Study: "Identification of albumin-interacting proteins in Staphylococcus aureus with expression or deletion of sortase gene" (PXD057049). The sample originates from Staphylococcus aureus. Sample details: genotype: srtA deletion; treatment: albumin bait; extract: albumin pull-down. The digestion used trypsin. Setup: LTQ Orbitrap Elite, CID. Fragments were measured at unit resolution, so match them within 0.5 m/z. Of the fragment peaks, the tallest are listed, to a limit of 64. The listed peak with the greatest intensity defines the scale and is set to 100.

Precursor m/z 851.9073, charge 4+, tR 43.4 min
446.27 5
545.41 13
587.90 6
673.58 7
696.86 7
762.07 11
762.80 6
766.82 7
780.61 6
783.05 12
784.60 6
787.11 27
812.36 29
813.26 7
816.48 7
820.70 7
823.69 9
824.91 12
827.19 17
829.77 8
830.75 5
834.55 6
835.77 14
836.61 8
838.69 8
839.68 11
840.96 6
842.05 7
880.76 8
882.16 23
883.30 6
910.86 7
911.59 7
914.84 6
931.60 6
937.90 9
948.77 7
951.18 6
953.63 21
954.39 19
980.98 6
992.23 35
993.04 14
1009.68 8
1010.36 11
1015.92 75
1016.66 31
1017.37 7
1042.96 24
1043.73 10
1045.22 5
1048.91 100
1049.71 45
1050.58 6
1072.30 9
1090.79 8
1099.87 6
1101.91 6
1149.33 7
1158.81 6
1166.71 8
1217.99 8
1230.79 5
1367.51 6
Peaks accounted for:
| m/z | ion |
|---|---|
| 446.27 | y4 |
| 545.41 | y5 |
| 673.58 | y6 |
| 835.77 | y22+++ |
| 953.63 | y25+++ |
| 992.23 | y26+++ |
| 1015.92 | y27+++ |
| 1048.91 | y28+++ |
| 823.69 | b15++ |
| 1010.36 | b10-H2O |
| 812.36 | y21+++ or y14++ |
ID: TC[+57.0215]VADESHAGC[+57.0215]EKSLHTLFGDELC[+71.0371]KVASLR - 70% or something unlisted - 30%
Measured neutral mass: 3403.600 Da